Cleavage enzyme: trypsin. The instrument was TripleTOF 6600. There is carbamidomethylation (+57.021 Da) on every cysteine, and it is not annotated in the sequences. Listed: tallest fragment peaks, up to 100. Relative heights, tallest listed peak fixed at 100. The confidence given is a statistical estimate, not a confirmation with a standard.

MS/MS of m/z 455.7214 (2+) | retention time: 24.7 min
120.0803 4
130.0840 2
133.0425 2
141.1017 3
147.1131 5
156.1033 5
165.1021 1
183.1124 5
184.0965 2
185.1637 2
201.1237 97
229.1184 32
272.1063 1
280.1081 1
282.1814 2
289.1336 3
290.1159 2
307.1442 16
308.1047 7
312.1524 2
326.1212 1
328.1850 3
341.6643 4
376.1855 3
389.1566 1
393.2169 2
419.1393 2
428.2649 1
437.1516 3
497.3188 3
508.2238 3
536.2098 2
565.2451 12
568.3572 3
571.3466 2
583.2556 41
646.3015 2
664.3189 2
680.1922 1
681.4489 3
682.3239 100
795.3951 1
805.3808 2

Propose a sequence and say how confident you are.
* DIVEFCK 0.98

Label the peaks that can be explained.
147.1131	y1
307.1442	y2
583.2556	y4
682.3239	y5
341.6643	y5(2+)
229.1184	b2
328.1850	b3
130.0840	y1-17
289.1336	y2-18
290.1159	y2-17
565.2451	y4-18
664.3189	y5-18
201.1237	a2
308.1047	int(FC)
376.1855	int(VEF)
419.1393	int(EFC-18)
437.1516	int(EFC)
120.0803	imm F
133.0425	imm C(cam)

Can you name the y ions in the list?
y1, y2, y4 and y5.

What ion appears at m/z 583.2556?
What appears at m/z 583.2556 is y4, namely the last 4 residues (EFCK), charge 1+.

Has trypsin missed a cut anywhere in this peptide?
There are none.

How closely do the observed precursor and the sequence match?
From the calculated m/z, 455.7206, an error of +1.8 ppm follows.